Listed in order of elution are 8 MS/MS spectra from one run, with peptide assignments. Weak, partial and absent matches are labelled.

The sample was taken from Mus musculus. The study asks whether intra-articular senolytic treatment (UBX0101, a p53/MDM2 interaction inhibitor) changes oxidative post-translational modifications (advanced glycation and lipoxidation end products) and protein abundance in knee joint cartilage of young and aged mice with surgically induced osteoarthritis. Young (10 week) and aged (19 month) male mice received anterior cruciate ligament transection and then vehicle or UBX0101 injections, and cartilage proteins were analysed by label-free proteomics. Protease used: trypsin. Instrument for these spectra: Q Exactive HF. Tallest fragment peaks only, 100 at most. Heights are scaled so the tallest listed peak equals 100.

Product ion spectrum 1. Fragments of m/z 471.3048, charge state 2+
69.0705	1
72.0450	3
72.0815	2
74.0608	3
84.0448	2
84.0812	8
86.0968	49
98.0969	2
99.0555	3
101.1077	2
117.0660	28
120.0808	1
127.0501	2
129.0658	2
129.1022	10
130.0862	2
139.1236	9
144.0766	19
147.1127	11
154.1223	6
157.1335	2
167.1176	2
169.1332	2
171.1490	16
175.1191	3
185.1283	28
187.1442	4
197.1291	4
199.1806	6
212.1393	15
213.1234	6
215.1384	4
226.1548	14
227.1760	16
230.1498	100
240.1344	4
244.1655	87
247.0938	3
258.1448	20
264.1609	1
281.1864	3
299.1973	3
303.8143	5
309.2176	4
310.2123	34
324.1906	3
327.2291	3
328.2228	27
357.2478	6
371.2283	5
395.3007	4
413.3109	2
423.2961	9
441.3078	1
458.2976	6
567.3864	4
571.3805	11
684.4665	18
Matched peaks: 147.1127 -> y1+ | 244.1655 -> y2+ | 357.2478 -> y3+ | 458.2976 -> y4+ | 571.3805 -> y5+ | 684.4665 -> y6+ | 258.1448 -> b2+ | 371.2283 -> b3+ | 129.1022 -> y1-H2O+ | 130.0862 -> y1-NH3+ | 226.1548 -> y2-H2O+ | 240.1344 -> b2-H2O+ | 117.0660 -> a1+ | 230.1498 -> a2+ | 187.1442 -> int LT-CO | 197.1291 -> int LT-H2O | 199.1806 -> int II-CO | 215.1384 -> int LT | 227.1760 -> int II | 310.2123 -> int ILT-H2O | 328.2228 -> int ILT | 441.3078 -> int IILT | 74.0608 -> Imm-T | 84.0812 -> Imm-K-NH3 | 86.0968 -> Imm-L/I | 101.1077 -> Imm-K
Candidates, best first:
1. (cam)-SIILTIPK: more likely than not
Measured neutral mass: 940.595 Da

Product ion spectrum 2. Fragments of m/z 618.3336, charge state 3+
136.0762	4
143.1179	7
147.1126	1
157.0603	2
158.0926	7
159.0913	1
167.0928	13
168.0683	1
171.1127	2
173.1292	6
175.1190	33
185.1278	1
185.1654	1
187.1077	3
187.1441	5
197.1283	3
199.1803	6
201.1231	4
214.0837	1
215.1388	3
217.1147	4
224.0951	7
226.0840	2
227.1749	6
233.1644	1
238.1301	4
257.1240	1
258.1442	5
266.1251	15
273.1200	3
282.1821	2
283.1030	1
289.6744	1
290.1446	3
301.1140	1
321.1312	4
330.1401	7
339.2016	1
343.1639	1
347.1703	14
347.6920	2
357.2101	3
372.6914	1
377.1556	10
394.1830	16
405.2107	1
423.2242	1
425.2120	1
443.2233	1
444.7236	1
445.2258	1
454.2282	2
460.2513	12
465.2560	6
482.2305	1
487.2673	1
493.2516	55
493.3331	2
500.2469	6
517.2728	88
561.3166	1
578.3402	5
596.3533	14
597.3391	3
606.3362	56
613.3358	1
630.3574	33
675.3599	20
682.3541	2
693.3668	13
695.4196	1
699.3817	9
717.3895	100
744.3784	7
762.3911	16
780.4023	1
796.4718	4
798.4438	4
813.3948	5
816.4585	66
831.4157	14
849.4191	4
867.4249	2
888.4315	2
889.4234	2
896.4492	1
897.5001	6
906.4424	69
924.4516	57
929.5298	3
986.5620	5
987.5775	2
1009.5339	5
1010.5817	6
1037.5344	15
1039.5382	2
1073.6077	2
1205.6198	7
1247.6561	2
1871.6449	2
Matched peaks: 175.1190 -> y1+ | 290.1446 -> y2+ | 347.1703 -> y3+ | 460.2513 -> y4+ | 517.2728 -> y5+ | 630.3574 -> y6+ | 717.3895 -> y7+ | 816.4585 -> y8+ | 986.5620 -> y10+ | 1247.6561 -> y13+ | 266.1251 -> b2+ | 394.1830 -> b3+ | 493.2516 -> b4+ | 606.3362 -> b5+ | 693.3668 -> b6+ | 780.4023 -> b7+ | 867.4249 -> b8+ | 924.4516 -> b9+ | 1037.5344 -> b10+ | 158.0926 -> y1-NH3+ | 273.1200 -> y2-NH3+ | 330.1401 -> y3-NH3+ | 443.2233 -> y4-NH3+ | 500.2469 -> y5-NH3+ | 613.3358 -> y6-NH3+ | 699.3817 -> y7-H2O+ | 798.4438 -> y8-H2O+ | 377.1556 -> b3-NH3+ | 675.3599 -> b6-H2O+ | 762.3911 -> b7-H2O+ | 849.4191 -> b8-H2O+ | 425.2120 -> b8-H2O++ | 906.4424 -> b9-H2O+ | 1205.6198 -> b12-H2O+ | 167.0928 -> a1+ | 238.1301 -> a2+ | 465.2560 -> a4+ | 578.3402 -> a5+ | 143.1179 -> int GI-CO | 171.1127 -> int GI | 173.1292 -> int IS-CO | 187.1077 -> int VS | 201.1231 -> int IS | 258.1442 -> int SGI | 343.1639 -> int GIGD | 357.2101 -> int SGIV
Candidates, best first:
1. (cam)-HAQVISSSGIVSLGIGDR: about even
2. H(cam)AQVISSSGIVSLGIGDR: less likely
Positional isomers that this scan does not fully resolve.
Measured neutral mass: 1851.979 Da

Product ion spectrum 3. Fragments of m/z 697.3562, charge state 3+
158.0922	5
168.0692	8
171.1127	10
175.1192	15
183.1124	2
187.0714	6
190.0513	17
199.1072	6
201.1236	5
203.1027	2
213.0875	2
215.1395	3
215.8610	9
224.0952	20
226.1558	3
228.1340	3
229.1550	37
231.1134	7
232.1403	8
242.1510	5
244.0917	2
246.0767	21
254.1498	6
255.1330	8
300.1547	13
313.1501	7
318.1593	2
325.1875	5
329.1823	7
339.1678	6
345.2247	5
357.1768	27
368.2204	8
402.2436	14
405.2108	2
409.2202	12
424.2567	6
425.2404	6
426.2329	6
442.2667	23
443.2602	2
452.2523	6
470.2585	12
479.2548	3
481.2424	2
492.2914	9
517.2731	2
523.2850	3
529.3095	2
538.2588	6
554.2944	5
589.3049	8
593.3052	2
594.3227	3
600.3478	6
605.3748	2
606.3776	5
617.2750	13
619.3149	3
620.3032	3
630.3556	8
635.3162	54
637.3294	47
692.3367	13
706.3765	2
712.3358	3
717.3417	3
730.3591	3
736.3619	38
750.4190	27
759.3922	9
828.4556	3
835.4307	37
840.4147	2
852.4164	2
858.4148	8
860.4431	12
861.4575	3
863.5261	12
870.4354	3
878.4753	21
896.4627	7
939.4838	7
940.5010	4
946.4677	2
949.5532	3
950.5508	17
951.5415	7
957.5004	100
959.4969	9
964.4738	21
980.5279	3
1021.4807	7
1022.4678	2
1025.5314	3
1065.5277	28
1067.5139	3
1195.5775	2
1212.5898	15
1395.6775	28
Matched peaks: 175.1192 -> y1+ | 409.2202 -> y3+ | 538.2588 -> y4+ | 635.3162 -> y5+ | 318.1593 -> y5++ | 736.3619 -> y6+ | 835.4307 -> y7+ | 964.4738 -> y8+ | 1065.5277 -> y9+ | 1212.5898 -> y10+ | 254.1498 -> b2+ | 325.1875 -> b3+ | 523.2850 -> b5+ | 637.3294 -> b6+ | 750.4190 -> b7+ | 878.4753 -> b8+ | 1025.5314 -> b9+ | 158.0922 -> y1-NH3+ | 946.4677 -> y8-H2O+ | 1195.5775 -> y10-NH3+ | 619.3149 -> b6-H2O+ | 620.3032 -> b6-NH3+ | 861.4575 -> b8-NH3+ | 226.1558 -> a2+ | 313.1501 -> int PTN | 329.1823 -> int TNL | 426.2329 -> int PTNL | 481.2424 -> int PAPTN | 554.2944 -> int PTNLQ | 594.3227 -> int PAPTNL
Candidates, best first:
1. (cam)-VPAPTNLQFTEVTPESFR: more likely than not
Measured neutral mass: 2089.047 Da

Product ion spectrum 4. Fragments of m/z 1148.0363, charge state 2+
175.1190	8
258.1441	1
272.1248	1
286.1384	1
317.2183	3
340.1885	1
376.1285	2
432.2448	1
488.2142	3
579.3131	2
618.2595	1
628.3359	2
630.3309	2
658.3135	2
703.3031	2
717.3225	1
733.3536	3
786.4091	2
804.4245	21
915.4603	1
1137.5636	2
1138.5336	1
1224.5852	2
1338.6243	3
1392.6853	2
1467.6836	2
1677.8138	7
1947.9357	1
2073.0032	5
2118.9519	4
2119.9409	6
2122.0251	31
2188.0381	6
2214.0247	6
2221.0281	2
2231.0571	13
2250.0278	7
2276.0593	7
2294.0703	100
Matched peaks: 317.2183 -> y3+ | 432.2448 -> y4+ | 579.3131 -> y5+ | 804.4245 -> y8+ | 1137.5636 -> y11+ | 1224.5852 -> y12+ | 1338.6243 -> y13+ | 1467.6836 -> y14+ | 1677.8138 -> y16+ | 618.2595 -> b6+ | 786.4091 -> y8-H2O+ | 915.4603 -> y9-H2O+
Candidates, best first:
1. IEM(ox)GGNPLENSGFEPGAFDGLK: highly likely
Chemical formula: C100H151N25O35S; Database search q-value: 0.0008; Measured neutral mass: 2294.058 Da

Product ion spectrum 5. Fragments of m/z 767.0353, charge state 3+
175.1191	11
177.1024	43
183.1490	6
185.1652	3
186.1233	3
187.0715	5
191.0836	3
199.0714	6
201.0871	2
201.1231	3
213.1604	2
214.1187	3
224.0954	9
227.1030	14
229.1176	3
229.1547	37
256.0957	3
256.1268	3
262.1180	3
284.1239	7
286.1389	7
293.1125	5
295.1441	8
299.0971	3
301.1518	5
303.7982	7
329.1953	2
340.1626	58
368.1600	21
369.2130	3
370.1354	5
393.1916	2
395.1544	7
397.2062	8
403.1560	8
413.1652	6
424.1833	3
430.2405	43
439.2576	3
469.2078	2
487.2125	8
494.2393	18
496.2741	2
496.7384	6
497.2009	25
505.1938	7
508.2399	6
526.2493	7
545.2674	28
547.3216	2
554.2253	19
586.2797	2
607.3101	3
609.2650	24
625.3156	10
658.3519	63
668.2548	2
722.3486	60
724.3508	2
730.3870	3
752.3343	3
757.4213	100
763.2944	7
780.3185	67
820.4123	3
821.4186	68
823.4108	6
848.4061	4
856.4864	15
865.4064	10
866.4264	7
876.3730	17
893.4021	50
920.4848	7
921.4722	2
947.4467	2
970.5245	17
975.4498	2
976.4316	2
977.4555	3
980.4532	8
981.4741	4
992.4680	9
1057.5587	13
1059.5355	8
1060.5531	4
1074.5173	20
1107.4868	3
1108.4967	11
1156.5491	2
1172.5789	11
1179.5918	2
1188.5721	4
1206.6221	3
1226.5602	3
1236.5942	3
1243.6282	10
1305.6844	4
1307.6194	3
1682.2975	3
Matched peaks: 175.1191 -> y1+ | 393.1916 -> y3+ | 494.2393 -> y4+ | 609.2650 -> y5+ | 722.3486 -> y6+ | 821.4186 -> y7+ | 920.4848 -> y8+ | 1236.5942 -> y11+ | 1307.6194 -> y12+ | 368.1600 -> b2+ | 497.2009 -> b3+ | 554.2253 -> b4+ | 780.3185 -> b6+ | 893.4021 -> b7+ | 992.4680 -> b8+ | 329.1953 -> y3-CH4SO+ | 430.2405 -> y4-CH4SO+ | 545.2674 -> y5-CH4SO+ | 658.3519 -> y6-CH4SO+ | 757.4213 -> y7-CH4SO+ | 856.4864 -> y8-CH4SO+ | 970.5245 -> y9-CH4SO+ | 1057.5587 -> y10-CH4SO+ | 1243.6282 -> y12-CH4SO+ | 177.1024 -> a1+ | 340.1626 -> a2+ | 469.2078 -> a3+ | 865.4064 -> a7+ | 185.1652 -> int LV-CO | 186.1233 -> int NV-CO | 187.0715 -> int EG | 201.1231 -> int LD-CO | 213.1604 -> int LV | 214.1187 -> int NV | 227.1030 -> int PE | 229.1176 -> int LD | 284.1239 -> int EGP | 286.1389 -> int VAD | 293.1125 -> int YE | 301.1518 -> int SNV | 397.2062 -> int GPEL | 413.1652 -> int EGPE | 439.2576 -> int PELV | 625.3156 -> int PELVAD
Candidates, best first:
1. (cam)-FYEGPELVADSNVVLDTAM(ox)R: more likely than not
Measured neutral mass: 2298.084 Da

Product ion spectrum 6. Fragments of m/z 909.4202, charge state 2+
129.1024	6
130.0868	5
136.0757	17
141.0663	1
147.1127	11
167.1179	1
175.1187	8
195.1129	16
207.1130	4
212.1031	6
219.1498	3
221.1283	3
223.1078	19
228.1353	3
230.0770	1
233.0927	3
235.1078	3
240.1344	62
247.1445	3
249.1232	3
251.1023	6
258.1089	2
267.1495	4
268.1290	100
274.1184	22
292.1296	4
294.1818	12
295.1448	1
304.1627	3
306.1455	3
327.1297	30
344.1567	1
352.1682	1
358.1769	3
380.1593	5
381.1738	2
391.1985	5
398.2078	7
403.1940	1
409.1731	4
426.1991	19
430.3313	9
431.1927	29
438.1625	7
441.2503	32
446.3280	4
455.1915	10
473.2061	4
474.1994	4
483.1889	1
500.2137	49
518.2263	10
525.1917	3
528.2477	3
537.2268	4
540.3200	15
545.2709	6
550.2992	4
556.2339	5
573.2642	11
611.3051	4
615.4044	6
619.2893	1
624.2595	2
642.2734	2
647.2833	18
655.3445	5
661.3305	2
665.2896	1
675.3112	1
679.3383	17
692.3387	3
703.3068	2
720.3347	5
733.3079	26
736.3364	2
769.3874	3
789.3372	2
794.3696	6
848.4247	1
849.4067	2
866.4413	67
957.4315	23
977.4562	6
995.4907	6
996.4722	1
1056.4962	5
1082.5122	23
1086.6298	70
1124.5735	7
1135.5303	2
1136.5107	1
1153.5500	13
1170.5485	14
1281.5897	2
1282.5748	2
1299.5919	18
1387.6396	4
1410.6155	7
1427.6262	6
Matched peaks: 175.1187 -> y1+ | 304.1627 -> y2+ | 550.2992 -> y4+ | 679.3383 -> y5+ | 794.3696 -> y6+ | 957.4315 -> y7+ | 1056.4962 -> y8+ | 1170.5485 -> y9+ | 1299.5919 -> y10+ | 1427.6262 -> y11+ | 292.1296 -> b2+ | 391.1985 -> b3+ | 661.3305 -> y5-H2O+ | 1281.5897 -> y10-H2O+ | 1282.5748 -> y10-NH3+ | 1410.6155 -> y11-NH3+ | 274.1184 -> b2-H2O+ | 136.0757 -> Imm-Y
Candidates, best first:
1. (carb)-TFVQENVYDEFVER: highly likely
Chemical formula: C81H116N20O28; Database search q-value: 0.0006; Measured neutral mass: 1816.826 Da

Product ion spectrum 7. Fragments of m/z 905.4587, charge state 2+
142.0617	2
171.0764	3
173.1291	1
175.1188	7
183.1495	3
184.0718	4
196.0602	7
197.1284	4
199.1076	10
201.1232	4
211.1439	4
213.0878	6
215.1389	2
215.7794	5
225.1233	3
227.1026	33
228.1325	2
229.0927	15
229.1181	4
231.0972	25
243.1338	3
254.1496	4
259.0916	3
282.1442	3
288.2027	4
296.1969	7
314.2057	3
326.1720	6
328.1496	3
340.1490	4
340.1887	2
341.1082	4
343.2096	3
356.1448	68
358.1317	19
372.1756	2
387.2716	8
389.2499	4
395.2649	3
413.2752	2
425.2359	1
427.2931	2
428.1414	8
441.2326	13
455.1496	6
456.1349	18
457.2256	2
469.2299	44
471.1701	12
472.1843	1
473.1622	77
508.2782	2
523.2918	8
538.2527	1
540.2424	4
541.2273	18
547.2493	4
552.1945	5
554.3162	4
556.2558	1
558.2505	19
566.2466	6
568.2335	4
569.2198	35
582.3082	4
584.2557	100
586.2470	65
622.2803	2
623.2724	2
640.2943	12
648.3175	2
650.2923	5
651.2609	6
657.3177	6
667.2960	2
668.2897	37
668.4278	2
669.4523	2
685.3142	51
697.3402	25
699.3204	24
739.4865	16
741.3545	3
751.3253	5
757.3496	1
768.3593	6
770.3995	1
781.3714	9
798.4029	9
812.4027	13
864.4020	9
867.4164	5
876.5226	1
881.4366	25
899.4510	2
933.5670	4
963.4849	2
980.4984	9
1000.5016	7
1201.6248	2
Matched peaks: 231.0972 -> y2+ | 699.3204 -> y6+ | 812.4027 -> y7+ | 229.0927 -> b2+ | 358.1317 -> b3+ | 473.1622 -> b4+ | 586.2470 -> b5+ | 685.3142 -> b6+ | 798.4029 -> b7+ | 899.4510 -> b8+ | 213.0878 -> y2-H2O+ | 326.1720 -> y3-H2O+ | 584.2557 -> y5-H2O+ | 341.1082 -> b3-NH3+ | 455.1496 -> b4-H2O+ | 456.1349 -> b4-NH3+ | 568.2335 -> b5-H2O+ | 569.2198 -> b5-NH3+ | 668.2897 -> b6-NH3+ | 781.3714 -> b7-NH3+ | 881.4366 -> b8-H2O+ | 980.4984 -> b9-H2O+ | 558.2505 -> a5+ | 657.3177 -> a6+ | 770.3995 -> a7+ | 173.1291 -> int TV-CO | 183.1495 -> int IP-CO | 197.1284 -> int IT-H2O | 199.1076 -> int PE-CO | 201.1232 -> int TV | 211.1439 -> int IP | 215.1389 -> int IT | 225.1233 -> int EI-H2O | 227.1026 -> int PE | 229.1181 -> int DI | 243.1338 -> int EI | 259.0916 -> int EE | 296.1969 -> int VIT-H2O | 314.2057 -> int VIT | 340.1887 -> int IPE | 356.1448 -> int PEE | 372.1756 -> int EEI | 413.2752 -> int VITV | 427.2931 -> int IVIT | 457.2256 -> int EDIV | 469.2299 -> int IPEE
Candidates, best first:
1. (cam)-GNEDIVITVIPEEIDP: more likely than not
Measured neutral mass: 1808.903 Da

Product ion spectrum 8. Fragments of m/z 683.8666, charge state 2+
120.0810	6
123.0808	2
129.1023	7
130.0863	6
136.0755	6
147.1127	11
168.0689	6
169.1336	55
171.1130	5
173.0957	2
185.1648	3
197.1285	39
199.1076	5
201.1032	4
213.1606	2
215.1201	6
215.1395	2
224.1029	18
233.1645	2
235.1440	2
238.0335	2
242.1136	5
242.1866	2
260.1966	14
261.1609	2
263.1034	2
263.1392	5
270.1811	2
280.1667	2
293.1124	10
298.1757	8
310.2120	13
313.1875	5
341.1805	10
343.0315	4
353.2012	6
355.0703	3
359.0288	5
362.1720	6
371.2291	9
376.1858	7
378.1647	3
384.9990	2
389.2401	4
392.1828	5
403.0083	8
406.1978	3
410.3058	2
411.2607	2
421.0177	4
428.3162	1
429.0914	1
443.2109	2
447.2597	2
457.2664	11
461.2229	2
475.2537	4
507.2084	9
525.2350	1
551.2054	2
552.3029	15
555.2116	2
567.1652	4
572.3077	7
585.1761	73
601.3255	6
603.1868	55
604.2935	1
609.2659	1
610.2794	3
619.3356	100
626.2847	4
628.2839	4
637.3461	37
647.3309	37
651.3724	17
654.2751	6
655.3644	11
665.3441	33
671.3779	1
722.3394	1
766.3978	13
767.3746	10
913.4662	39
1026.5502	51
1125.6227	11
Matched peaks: 147.1127 -> y1+ | 260.1966 -> y2+ | 389.2401 -> y3+ | 552.3029 -> y4+ | 651.3724 -> y5+ | 766.3978 -> y6+ | 913.4662 -> y7+ | 1026.5502 -> y8+ | 1125.6227 -> y9+ | 242.1136 -> b2+ | 341.1805 -> b3+ | 129.1023 -> y1-H2O+ | 130.0863 -> y1-NH3+ | 242.1866 -> y2-H2O+ | 371.2291 -> y3-H2O+ | 224.1029 -> b2-H2O+ | 313.1875 -> a3+ | 310.2120 -> int PVL | 362.1720 -> int FDV | 376.1858 -> int LFD | 378.1647 -> int DVY | 392.1828 -> int VYE | 406.1978 -> int YEI | 475.2537 -> int VLFD | 507.2084 -> int DVYE | 525.2350 -> int FDVY | 572.3077 -> int PVLFD | 671.3779 -> int PVLFDV | 120.0810 -> Imm-F | 136.0755 -> Imm-Y
Candidates, best first:
1. (carb)-TPVLFDVYEIK: highly likely
Chemical formula: C65H99N13O19; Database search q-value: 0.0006; Measured neutral mass: 1365.719 Da